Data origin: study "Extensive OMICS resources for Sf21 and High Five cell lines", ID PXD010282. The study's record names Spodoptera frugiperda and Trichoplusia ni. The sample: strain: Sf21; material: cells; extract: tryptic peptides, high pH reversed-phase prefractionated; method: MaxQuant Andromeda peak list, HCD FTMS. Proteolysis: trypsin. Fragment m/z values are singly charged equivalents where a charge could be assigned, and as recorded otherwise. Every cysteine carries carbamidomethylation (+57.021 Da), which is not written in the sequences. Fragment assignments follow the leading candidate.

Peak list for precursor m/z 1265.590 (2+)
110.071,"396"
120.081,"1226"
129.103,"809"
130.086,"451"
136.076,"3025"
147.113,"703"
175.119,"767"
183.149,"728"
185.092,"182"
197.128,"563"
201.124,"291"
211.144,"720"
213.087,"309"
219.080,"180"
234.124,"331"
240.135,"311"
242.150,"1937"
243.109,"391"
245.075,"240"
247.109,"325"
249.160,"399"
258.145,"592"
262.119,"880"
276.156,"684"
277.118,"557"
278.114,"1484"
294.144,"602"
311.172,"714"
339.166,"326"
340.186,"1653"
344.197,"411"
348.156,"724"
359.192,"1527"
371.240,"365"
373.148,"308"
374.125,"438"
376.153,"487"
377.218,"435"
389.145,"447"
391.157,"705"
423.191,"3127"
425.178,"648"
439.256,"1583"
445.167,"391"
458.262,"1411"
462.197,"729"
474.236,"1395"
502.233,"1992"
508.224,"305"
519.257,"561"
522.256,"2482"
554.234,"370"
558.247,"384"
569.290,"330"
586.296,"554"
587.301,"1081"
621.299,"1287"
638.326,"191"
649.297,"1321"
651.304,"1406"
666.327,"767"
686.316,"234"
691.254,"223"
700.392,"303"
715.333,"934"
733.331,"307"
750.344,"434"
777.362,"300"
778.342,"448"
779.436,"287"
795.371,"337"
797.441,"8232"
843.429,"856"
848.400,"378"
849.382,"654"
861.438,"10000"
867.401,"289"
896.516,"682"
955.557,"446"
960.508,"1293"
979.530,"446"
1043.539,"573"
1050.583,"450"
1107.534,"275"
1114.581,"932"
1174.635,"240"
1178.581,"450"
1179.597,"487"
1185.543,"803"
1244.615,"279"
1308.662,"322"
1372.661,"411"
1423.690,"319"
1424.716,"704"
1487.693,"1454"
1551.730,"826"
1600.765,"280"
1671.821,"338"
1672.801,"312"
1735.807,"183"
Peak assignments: 147.113 y1 +K | 276.156 y2 +E | 423.191 y3 +M[+15.9949] | 522.256 y4 +V | 651.304 y5 +E | 861.438 y7 +PL | 960.508 y8 +V | 1107.534 y9 +M[+15.9949] | 1178.581 y10 +A | 1735.807 y15 | 242.150 b3 +AGL | 519.257 b5 +YN | 666.327 b6 +F | 795.371 b7 +E | 129.103 y1-H2O | 130.086 y1-NH3 | 258.145 y2-H2O | 359.192 y3-CH4SO | 458.262 y4-CH4SO | 587.301 y5-CH4SO | 700.392 y6-CH4SO | 797.441 y7-CH4SO | 843.429 y7-H2O | 896.516 y8-CH4SO | 1043.539 y9-CH4SO | 1114.581 y10-CH4SO | 1372.661 y12-CH4SO | 1487.693 y13-CH4SO | 1671.821 y15-CH4SO | 502.233 b5-NH3 | 649.297 b6-NH3 | 777.362 b7-H2O | 778.342 b7-NH3 | 848.400 b8-H2O | 849.382 b8-NH3 | 638.326 a6 | 183.149 internal-PL-CO | 197.128 internal-VP | 211.144 internal-PL | 219.080 internal-AM[+15.9949] | 234.124 internal-NF-CO | 245.075 internal-DE | 247.109 internal-M[+15.9949]V | 262.119 internal-NF | 277.118 internal-FE | 278.114 internal-YN | 340.186 internal-PLE | 348.156 internal-FEA | 376.153 internal-EVM[+15.9949] | 439.256 internal-VPLE | 462.197 internal-NFEA | 586.296 internal-PLEVM[+15.9949] | 715.333 internal-PLEVM[+15.9949]E | 120.081 imm(F) | 136.076 imm(Y)
What it could be:
  AGLYNFEALDEEAM[+15.9949]VPLEVM[+15.9949]EK (prob. 0.99)
Molecular formula: C111H172N24O39S2
Calculated mass: 2529.1655 Da
Cleavages seen: 13 of 21
Residues whose order the peaks leave open: A1-L3, Y4-N5, A8-E12, P16-L17